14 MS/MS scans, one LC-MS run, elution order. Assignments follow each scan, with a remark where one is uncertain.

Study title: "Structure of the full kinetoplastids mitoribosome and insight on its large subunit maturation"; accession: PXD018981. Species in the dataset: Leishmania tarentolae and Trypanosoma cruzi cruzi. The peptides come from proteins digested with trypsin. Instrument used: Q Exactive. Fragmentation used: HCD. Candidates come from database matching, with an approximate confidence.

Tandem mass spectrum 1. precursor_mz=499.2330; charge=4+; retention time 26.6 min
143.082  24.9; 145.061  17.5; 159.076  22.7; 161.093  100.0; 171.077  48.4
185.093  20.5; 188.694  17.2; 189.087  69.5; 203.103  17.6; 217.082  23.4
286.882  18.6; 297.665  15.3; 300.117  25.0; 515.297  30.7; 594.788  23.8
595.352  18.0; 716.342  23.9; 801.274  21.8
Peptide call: TSETGSSGVERESGDDRPK [0.60]
Ion assignments:
- y4, 515.297
- y10++, 594.788
- y13++ +SGV, 716.342
- b2 +TS, 189.087
- b2-H2O, 171.077
- b3-H2O, 300.117
- a2, 161.093
- int(GS), 145.061
- int(TG), 159.076
- int(SE), 217.082

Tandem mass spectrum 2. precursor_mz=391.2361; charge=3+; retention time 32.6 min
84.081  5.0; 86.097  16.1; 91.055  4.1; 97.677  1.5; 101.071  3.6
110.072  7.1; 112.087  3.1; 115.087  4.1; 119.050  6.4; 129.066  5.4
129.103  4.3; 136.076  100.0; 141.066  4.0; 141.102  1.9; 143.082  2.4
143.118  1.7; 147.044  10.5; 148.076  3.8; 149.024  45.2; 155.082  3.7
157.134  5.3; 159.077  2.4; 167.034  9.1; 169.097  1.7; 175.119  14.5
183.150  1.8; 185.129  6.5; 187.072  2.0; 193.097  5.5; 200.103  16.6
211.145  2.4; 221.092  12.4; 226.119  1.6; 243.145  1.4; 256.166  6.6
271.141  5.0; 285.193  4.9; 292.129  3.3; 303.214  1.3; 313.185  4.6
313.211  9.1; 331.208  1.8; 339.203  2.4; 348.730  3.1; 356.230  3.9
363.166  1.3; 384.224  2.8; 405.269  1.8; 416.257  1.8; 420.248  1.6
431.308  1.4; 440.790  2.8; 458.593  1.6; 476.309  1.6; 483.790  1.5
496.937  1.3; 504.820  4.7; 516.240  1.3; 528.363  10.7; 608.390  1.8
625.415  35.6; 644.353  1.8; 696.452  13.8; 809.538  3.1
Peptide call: YGAALAPPKKR [0.99]
Calculated mass: 1170.6873 Da
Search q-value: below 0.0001
Ion assignments:
- y1 +R, 175.119
- y2 +K, 303.214
- y3 +K, 431.308
- y4 +P, 528.363
- y5 +P, 625.415
- y5++, 313.211
- y6 +A, 696.452
- y6++, 348.730
- y7 +L, 809.538
- y7++, 405.269
- y8++ +A, 440.790
- y9++ +A, 476.309
- y10++ +G, 504.820
- b2 +YG, 221.092
- b3 +A, 292.129
- b4 +A, 363.166
- y5-NH3, 608.390
- a2, 193.097
- int(GA-CO), 101.071
- int(AA-CO), 115.087
- int(GA), 129.066
- int(AP-CO), 141.102
- int(AA), 143.082
- int(AL-CO), 157.134
- int(AP), 169.097
- int(AL), 185.129
- int(GAA), 200.103
- int(AAL), 256.166
- int(GAAL), 313.185
- K-NH3 immonium, 84.081
- L/I immonium, 86.097
- R-NH3 immonium, 112.087
- Y immonium, 136.076

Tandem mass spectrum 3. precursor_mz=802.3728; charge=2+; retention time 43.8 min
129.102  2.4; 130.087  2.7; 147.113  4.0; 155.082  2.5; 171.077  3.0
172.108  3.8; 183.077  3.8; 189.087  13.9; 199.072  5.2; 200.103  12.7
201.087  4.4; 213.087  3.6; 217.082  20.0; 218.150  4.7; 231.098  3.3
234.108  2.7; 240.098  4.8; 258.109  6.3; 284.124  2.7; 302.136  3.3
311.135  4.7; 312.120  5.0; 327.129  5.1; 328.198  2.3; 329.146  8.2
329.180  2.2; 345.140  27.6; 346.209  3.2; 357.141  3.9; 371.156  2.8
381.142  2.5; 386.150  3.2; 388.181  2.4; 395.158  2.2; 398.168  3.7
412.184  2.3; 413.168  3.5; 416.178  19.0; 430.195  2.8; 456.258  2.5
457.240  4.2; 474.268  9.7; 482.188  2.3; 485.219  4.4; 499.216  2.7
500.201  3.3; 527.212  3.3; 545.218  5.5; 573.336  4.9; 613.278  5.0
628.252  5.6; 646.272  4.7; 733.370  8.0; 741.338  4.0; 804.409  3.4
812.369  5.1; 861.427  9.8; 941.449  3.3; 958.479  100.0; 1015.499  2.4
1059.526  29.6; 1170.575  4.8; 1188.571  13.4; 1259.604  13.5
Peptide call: SEQAETPGAC(cam)VQQAK [0.99]
Calculated mass: 1602.7308 Da
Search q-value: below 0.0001
Ion assignments:
- y1 +K, 147.113
- y2 +A, 218.150
- y3 +Q, 346.209
- y4 +Q, 474.268
- y5 +V, 573.336
- y6 +C(cam), 733.370
- y7 +A, 804.409
- y8 +G, 861.427
- y9 +P, 958.479
- y10 +T, 1059.526
- y11 +E, 1188.571
- y12 +A, 1259.604
- b2 +SE, 217.082
- b3 +Q, 345.140
- b4 +A, 416.178
- b5 +E, 545.218
- b6 +T, 646.272
- y1-H2O, 129.102
- y1-NH3, 130.087
- y3-H2O, 328.198
- y3-NH3, 329.180
- y4-H2O, 456.258
- y4-NH3, 457.240
- y9-NH3, 941.449
- b2-H2O, 199.072
- b3-H2O, 327.129
- b4-H2O, 398.168
- b5-H2O, 527.212
- b6-H2O, 628.252
- a2, 189.087
- a4, 388.181
- int(PG), 155.082
- int(QA-CO), 172.108
- int(AE-H2O), 183.077
- int(QA), 200.103
- int(AE), 201.087
- int(ET-H2O), 213.087
- int(ET), 231.098
- int(EQ-H2O), 240.098
- int(EQ), 258.109
- int(AET-H2O), 284.124
- int(AET), 302.136
- int(EQA-H2O), 311.135
- int(EQA), 329.146
- int(PGAC(cam)), 386.150
- int(QAET), 430.195
- int(PGAC(cam)V), 485.219
- int(PGAC(cam)VQ), 613.278

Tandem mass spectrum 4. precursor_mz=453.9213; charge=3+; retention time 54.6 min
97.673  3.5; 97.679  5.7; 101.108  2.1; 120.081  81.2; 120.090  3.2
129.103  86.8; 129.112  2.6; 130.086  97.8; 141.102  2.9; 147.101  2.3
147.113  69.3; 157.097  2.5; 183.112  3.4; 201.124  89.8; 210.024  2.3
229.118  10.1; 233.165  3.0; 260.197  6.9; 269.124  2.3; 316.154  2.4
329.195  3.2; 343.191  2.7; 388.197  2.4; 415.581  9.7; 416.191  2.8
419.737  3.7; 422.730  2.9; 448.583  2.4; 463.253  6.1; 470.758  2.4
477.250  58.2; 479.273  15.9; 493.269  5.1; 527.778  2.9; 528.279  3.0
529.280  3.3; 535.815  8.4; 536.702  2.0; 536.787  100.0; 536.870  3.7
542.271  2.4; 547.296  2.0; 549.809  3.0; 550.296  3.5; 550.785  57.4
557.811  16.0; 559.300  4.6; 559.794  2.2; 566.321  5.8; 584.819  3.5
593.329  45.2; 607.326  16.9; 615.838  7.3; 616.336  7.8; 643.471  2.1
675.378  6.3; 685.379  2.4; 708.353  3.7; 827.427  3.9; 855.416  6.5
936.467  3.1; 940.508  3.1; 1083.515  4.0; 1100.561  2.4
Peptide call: DISGRRPGNFIK [0.99]
Calculated mass: 1358.7419 Da
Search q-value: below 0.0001
Ion assignments:
- y1 +K, 147.113
- y2 +I, 260.197
- y6, 675.378
- y10++, 566.321
- y11+++ +I, 415.581
- b2 +DI, 229.118
- b3 +S, 316.154
- b5 +GR, 529.280
- b6 +R, 685.379
- b6++, 343.191
- b9++ +PGN, 477.250
- b10 +F, 1100.561
- b10++, 550.785
- b11++ +I, 607.326
- y1-H2O, 129.103
- y1-NH3, 130.086
- y10-NH3++, 557.811
- b9-NH3, 936.467
- b10-NH3++, 542.271
- a2, 201.124
- int(PGN), 269.124
- int(PGNF), 416.191
- K immonium, 101.108
- F immonium, 120.081
- R immonium, 129.112

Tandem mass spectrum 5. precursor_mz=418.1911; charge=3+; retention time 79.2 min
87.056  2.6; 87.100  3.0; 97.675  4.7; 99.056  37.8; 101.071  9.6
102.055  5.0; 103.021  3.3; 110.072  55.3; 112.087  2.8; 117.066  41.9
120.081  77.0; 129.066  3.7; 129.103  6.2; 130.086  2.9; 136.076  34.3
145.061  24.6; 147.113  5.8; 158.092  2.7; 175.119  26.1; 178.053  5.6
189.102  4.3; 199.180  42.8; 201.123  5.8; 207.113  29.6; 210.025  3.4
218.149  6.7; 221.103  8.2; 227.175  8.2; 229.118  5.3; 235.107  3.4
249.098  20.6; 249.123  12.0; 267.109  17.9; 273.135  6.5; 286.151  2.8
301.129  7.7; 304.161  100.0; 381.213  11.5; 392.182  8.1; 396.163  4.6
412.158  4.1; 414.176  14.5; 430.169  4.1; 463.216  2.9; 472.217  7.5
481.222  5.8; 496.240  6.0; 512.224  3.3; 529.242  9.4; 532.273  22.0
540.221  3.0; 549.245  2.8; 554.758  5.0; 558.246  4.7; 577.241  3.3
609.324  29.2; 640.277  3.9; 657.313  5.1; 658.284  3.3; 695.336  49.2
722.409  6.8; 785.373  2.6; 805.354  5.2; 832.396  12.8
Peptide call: GSFEHYLDER [0.99]
Calculated mass: 1251.5520 Da
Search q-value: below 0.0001
Ion assignments:
- y1 +R, 175.119
- y2 +E, 304.161
- y4 +LD, 532.273
- y5 +Y, 695.336
- y6 +H, 832.396
- y7++ +E, 481.222
- y8++ +F, 554.758
- b2 +GS, 145.061
- y1-NH3, 158.092
- y2-H2O, 286.151
- y7-H2O++, 472.217
- b5-H2O, 540.221
- a2, 117.066
- int(LD-CO), 201.123
- int(SF-CO), 207.113
- int(LD), 229.118
- int(SF), 235.107
- int(EH-H2O), 249.098
- int(EH), 267.109
- int(HY-CO), 273.135
- int(HY), 301.129
- int(YLD), 392.182
- int(FEH-H2O), 396.163
- int(EHY-H2O), 412.158
- int(FEH), 414.176
- int(EHY), 430.169
- int(HYLD), 529.242
- int(FEHY), 577.241
- E immonium, 102.055
- H immonium, 110.072
- R-NH3 immonium, 112.087
- F immonium, 120.081
- Y immonium, 136.076

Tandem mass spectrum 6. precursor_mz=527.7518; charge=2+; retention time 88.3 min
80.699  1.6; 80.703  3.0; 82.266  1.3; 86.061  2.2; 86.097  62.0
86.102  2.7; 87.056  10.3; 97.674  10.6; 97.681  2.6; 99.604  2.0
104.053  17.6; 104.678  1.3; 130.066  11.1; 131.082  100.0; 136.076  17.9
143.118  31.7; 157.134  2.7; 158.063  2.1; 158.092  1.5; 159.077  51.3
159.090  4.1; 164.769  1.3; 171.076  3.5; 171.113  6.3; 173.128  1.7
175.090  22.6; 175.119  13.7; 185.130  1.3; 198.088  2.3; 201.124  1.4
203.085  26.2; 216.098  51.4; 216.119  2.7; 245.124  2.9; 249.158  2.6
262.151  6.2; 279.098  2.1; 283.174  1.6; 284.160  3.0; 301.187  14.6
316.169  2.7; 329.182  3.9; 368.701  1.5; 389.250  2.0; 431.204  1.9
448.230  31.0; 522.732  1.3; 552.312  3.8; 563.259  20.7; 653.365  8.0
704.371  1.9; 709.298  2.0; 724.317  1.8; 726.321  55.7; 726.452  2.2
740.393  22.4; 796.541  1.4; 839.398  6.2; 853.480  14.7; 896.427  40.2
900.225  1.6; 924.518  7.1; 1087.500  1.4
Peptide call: SAGLYDWSR [0.99]
Calculated mass: 1053.4880 Da
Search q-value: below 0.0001
Ion assignments:
- y1 +R, 175.119
- y2 +S, 262.151
- y3 +W, 448.230
- y4 +D, 563.259
- y5 +Y, 726.321
- y6 +L, 839.398
- y7 +G, 896.427
- b2 +SA, 159.077
- b3 +G, 216.098
- b4 +L, 329.182
- y1-NH3, 158.092
- y2-NH3, 245.124
- y3-NH3, 431.204
- y5-NH3, 709.298
- b3-H2O, 198.088
- a2, 131.082
- a4, 301.187
- int(GL-CO), 143.118
- int(GL), 171.113
- int(YD), 279.098
- L/I immonium, 86.097
- Y immonium, 136.076
- W immonium, 159.090
Probable co-eluting peptide: MALSTYTLR/2 at m/z 528.28, with b2 203.085, b3 316.169, y3 389.250, y4 552.312, y5 653.365, y6 740.393, y7 853.480, y8 924.518

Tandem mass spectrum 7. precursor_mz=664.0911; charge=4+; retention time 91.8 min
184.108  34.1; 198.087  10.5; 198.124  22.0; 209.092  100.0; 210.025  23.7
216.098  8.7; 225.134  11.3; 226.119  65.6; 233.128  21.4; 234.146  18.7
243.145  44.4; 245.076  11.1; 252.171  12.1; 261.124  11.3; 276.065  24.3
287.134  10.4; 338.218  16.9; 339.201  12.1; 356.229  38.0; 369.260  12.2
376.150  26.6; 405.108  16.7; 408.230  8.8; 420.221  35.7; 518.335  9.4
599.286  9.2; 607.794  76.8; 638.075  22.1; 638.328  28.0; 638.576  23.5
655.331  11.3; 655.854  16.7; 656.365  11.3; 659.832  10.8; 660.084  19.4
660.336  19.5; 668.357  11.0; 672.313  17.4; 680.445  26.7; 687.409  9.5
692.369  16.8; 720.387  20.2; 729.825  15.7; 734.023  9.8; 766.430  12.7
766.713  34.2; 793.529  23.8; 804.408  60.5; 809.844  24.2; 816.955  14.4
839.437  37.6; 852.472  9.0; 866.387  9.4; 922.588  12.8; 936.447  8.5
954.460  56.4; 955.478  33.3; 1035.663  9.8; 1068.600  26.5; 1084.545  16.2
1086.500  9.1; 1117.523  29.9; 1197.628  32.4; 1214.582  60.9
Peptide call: NKLVRPTLLC(cam)DEPYDFNRTSSK [0.98]
Calculated mass: 2652.3330 Da
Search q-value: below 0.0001
Ion assignments:
- y2 +SK, 234.146
- y6, 692.369
- y7 +F, 839.437
- y7++, 420.221
- y8 +D, 954.460
- y9 +Y, 1117.523
- y10 +P, 1214.582
- y10++, 607.794
- y11++ +E, 672.313
- y12++ +D, 729.825
- y13++ +C(cam), 809.844
- y14++ +L, 866.387
- y19+++, 766.713
- y20+++ +L, 804.408
- b2 +NK, 243.145
- b3 +L, 356.229
- b8, 922.588
- b9 +L, 1035.663
- b9++, 518.335
- b12++ +C(cam)DE, 720.387
- y8-H2O, 936.447
- y10-NH3++, 599.286
- b2-H2O, 225.134
- b2-NH3, 226.119
- b3-H2O, 338.218
- b3-NH3, 339.201
- precursor-NH3++++, 659.832
- int(PY-CO), 233.128
- int(DE), 245.076
- int(PY), 261.124
- int(C(cam)D), 276.065
- int(LVR), 369.260
- int(PYD), 376.150
- int(C(cam)DE), 405.108
- precursor-NH3++++ M+1, 660.084
- precursor-NH3++++ M+2, 660.336

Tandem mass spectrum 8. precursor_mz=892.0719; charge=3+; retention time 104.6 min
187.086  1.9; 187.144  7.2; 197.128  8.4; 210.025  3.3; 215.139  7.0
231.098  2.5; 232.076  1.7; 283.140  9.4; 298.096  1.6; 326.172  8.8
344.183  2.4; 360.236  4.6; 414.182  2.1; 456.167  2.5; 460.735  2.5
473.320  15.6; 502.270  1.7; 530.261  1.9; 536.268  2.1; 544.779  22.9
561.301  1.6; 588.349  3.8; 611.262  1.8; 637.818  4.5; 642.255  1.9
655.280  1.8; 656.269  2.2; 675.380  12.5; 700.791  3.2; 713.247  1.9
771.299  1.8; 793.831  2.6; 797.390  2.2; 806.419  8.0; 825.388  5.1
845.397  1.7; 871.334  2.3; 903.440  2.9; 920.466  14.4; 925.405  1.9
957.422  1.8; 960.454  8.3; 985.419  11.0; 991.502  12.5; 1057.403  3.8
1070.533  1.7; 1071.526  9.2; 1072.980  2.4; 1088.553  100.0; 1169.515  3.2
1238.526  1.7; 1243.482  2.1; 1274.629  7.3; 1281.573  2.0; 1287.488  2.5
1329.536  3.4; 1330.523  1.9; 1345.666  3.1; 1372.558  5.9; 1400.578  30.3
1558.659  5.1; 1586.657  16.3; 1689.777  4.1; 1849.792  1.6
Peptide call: ITEWSAHC(cam)PSC(cam)AWPANMSDIGRK [0.99]
Calculated mass: 2673.1886 Da
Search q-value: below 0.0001
Ion assignments:
- y3 +GRK, 360.236
- y4 +I, 473.320
- y5 +D, 588.349
- y6 +S, 675.380
- y7 +M, 806.419
- y8 +N, 920.466
- y8++, 460.735
- y9 +A, 991.502
- y10 +P, 1088.553
- y10++, 544.779
- y11 +W, 1274.629
- y11++, 637.818
- y12 +A, 1345.666
- y15 +PSC(cam), 1689.777
- y15++, 845.397
- y16++ +C(cam), 925.405
- y19++ +SAH, 1072.980
- b2 +IT, 215.139
- b3 +E, 344.183
- b4 +W, 530.261
- b7 +SAH, 825.388
- b8 +C(cam), 985.419
- b10 +PS, 1169.515
- b11 +C(cam), 1329.536
- b12 +A, 1400.578
- b12++, 700.791
- b13 +W, 1586.657
- b13++, 793.831
- y8-NH3, 903.440
- y10-H2O, 1070.533
- y10-NH3, 1071.526
- y10-NH3++, 536.268
- b2-H2O, 197.128
- b3-H2O, 326.172
- b11-H2O++, 656.269
- a2, 187.144
- a4, 502.270
- a7, 797.390
- a8, 957.422
- a13, 1558.659
- int(TE), 231.098
- int(C(cam)A), 232.076
- int(PAN), 283.140
- int(HC(cam)), 298.096
- int(PANM), 414.182
- int(SAHC(cam)), 456.167

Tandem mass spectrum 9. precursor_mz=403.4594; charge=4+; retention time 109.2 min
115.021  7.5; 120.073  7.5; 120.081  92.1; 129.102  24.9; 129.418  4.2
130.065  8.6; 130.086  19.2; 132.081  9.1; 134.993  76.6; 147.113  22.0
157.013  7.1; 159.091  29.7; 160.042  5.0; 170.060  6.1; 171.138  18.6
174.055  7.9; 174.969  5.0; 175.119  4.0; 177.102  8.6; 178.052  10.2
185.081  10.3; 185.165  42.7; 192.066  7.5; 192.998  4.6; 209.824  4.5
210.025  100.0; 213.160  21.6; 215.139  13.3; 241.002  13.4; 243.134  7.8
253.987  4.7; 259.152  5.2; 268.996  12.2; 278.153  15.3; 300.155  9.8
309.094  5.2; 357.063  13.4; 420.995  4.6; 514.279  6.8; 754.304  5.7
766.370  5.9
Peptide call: IVLEGFWDHHVMK [0.90]
Calculated mass: 1609.8075 Da
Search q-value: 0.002
Ion assignments:
- y1 +K, 147.113
- y2 +M, 278.153
- y4 +HV, 514.279
- y6 +DH, 766.370
- b2 +IV, 213.160
- y1-H2O, 129.102
- y1-NH3, 130.086
- a2, 185.165
- int(LEG), 300.155
- F immonium, 120.081
- W immonium, 159.091

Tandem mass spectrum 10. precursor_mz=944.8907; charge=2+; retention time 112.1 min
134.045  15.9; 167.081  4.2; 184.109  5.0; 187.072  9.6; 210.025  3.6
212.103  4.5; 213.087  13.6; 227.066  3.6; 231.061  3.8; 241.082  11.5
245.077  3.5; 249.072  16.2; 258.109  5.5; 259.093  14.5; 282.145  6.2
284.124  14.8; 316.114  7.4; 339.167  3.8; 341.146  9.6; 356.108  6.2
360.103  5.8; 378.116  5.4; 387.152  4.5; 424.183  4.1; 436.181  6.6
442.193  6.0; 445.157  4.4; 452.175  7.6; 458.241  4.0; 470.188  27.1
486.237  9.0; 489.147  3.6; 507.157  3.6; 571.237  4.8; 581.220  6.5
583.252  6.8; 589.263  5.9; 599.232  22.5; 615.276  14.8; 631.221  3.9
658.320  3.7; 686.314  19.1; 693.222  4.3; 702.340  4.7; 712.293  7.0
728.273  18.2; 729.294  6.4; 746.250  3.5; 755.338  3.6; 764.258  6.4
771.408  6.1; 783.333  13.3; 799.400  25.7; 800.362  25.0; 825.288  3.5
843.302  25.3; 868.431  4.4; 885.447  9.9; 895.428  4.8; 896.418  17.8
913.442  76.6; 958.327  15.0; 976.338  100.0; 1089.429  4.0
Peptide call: NPPSGFEAIPDAGEEEDD [0.99]
Calculated mass: 1887.7646 Da
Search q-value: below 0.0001
Ion assignments:
- y1 +D, 134.045
- y2 +D, 249.072
- y3 +E, 378.116
- y4 +E, 507.157
- y6 +GE, 693.222
- y7 +A, 764.258
- y9 +PD, 976.338
- y10 +I, 1089.429
- b2 +NP, 212.103
- b8, 800.362
- b9 +I, 913.442
- y2-H2O, 231.061
- y3-H2O, 360.103
- y4-H2O, 489.147
- y7-H2O, 746.250
- y9-H2O, 958.327
- b5-NH3, 436.181
- b6-NH3, 583.252
- b7-NH3, 712.293
- b8-NH3, 783.333
- b9-H2O, 895.428
- b9-NH3, 896.418
- a2, 184.109
- a9, 885.447
- int(DA), 187.072
- int(PD), 213.087
- int(ED-H2O), 227.066
- int(EE-H2O), 241.082
- int(ED), 245.077
- int(AGE), 258.109
- int(EE), 259.093
- int(PPS), 282.145
- int(PDA), 284.124
- int(GEE), 316.114
- int(PPSG), 339.167
- int(PDAG), 341.146
- int(AGEE), 387.152
- int(GEEE), 445.157
- int(PDAGE), 470.188
- int(PPSGF), 486.237
- int(PSGFEA), 589.263
- int(PDAGEE), 599.232
- int(PPSGFE), 615.276

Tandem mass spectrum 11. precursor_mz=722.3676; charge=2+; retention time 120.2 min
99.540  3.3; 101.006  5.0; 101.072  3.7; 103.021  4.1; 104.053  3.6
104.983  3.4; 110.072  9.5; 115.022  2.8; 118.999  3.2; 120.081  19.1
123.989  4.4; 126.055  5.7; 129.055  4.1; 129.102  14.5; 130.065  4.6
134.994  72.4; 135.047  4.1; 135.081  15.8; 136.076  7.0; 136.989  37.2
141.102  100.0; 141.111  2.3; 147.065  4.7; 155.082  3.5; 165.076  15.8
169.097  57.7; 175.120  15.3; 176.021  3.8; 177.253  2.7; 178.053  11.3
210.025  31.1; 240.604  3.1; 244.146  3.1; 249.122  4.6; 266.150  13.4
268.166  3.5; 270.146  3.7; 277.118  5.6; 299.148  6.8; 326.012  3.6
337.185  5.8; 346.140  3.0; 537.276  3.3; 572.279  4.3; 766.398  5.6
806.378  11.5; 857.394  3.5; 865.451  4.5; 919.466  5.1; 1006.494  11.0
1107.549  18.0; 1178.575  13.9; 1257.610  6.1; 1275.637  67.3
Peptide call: APPATSISFSFYR [0.98]
Calculated mass: 1442.7194 Da
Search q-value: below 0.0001
Ion assignments:
- y1 +R, 175.120
- y4 +SFY, 572.279
- y6 +SF, 806.378
- y7 +I, 919.466
- y8 +S, 1006.494
- y9 +T, 1107.549
- y10 +A, 1178.575
- y11 +P, 1275.637
- b2 +AP, 169.097
- b3 +P, 266.150
- b4 +A, 337.185
- y11-H2O, 1257.610
- a2, 141.102
- int(PAT), 270.146
- F immonium, 120.081
- Y immonium, 136.076

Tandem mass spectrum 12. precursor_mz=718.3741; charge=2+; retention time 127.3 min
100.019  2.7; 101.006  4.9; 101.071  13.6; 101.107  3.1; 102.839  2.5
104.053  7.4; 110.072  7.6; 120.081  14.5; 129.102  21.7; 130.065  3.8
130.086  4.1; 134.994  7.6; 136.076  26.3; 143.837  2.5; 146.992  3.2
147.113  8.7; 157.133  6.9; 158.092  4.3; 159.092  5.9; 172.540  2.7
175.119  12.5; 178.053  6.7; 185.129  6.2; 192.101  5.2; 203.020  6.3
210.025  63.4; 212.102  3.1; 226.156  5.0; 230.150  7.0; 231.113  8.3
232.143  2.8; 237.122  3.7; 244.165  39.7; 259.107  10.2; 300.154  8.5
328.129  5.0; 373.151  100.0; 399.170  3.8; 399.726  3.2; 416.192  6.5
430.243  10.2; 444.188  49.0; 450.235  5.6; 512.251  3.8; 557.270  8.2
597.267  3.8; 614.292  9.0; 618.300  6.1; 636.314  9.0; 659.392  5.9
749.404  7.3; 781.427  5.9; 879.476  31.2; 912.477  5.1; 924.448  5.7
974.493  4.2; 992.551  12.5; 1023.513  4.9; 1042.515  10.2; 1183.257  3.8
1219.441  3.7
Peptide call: (pyro)-QFNALGYTKWPK [0.99]
Calculated mass: 1434.7296 Da
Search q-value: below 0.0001
Ion assignments:
- y1 +K, 147.113
- y2 +P, 244.165
- y3 +W, 430.243
- y5 +TK, 659.392
- y7 +GY, 879.476
- y8 +L, 992.551
- b2 +(pyro)-QF, 259.107
- b3 +N, 373.151
- b4 +A, 444.188
- b5 +L, 557.270
- b6 +G, 614.292
- y1-H2O, 129.102
- y1-NH3, 130.086
- y2-H2O, 226.156
- b6-NH3, 597.267
- b11-H2O++, 636.314
- a2, 231.113
- a4, 416.192
- int(AL-CO), 157.133
- int(AL), 185.129
- int(TK), 230.150
- int(GYTK), 450.235
- Q immonium, 101.071
- K immonium, 101.107
- F immonium, 120.081
- Y immonium, 136.076
- W immonium, 159.092

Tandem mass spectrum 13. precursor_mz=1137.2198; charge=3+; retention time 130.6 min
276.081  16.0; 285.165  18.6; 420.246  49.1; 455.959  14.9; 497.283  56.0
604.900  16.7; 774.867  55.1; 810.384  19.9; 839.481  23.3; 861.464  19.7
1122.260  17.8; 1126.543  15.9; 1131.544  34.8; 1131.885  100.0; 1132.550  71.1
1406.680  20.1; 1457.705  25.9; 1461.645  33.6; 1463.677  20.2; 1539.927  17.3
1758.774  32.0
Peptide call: QRYSAAALKEALAMMPEGFETC(cam)DVSRPPQR [0.60]
Ion assignments:
- y4, 497.283
- y7 +VSR, 839.481
- y7++, 420.246
- y13++, 774.867
- b2 +QR, 285.165
- b8, 861.464
- precursor-NH3+++, 1131.544
- precursor-NH3+++ M+1, 1131.885

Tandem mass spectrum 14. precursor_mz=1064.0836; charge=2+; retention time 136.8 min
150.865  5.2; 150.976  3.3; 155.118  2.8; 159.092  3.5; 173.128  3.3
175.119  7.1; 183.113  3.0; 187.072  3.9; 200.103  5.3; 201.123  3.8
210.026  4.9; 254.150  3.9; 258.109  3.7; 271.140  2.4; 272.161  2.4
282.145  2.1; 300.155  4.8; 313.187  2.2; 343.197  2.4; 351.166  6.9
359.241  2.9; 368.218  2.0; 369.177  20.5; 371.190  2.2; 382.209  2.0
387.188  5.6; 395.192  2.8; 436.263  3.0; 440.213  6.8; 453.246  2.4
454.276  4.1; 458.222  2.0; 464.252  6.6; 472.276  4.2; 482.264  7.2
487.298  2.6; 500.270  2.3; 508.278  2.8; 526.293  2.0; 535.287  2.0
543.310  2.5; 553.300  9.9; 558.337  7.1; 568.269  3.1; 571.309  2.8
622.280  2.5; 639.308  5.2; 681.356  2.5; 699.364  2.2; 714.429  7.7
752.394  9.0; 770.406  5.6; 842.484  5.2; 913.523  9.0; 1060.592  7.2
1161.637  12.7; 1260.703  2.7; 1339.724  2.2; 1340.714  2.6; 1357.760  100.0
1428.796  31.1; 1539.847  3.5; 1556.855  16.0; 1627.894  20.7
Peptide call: EGLSIAQAPVTFAQGVAQAIR [0.99]
Calculated mass: 2126.1484 Da
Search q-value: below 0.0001
Ion assignments:
- y1 +R, 175.119
- y3 +AI, 359.241
- y4 +Q, 487.298
- y5 +A, 558.337
- y7 +GV, 714.429
- y8 +Q, 842.484
- y9 +A, 913.523
- y10 +F, 1060.592
- y11 +T, 1161.637
- y12 +V, 1260.703
- y13 +P, 1357.760
- y14 +A, 1428.796
- y15 +Q, 1556.855
- y16 +A, 1627.894
- b2 +EG, 187.072
- b3 +L, 300.155
- b4 +S, 387.188
- b5 +I, 500.270
- b6 +A, 571.309
- b7 +Q, 699.364
- b8 +A, 770.406
- b3-H2O, 282.145
- b4-H2O, 369.177
- b5-H2O, 482.264
- b6-H2O, 553.300
- b7-H2O, 681.356
- b8-H2O, 752.394
- a3, 272.161
- a5, 472.276
- a6, 543.310
- int(LS-CO), 173.128
- int(LS-H2O), 183.113
- int(AQ), 200.103
- int(LS), 201.123
- int(AQA), 271.140
- int(IAQ), 313.187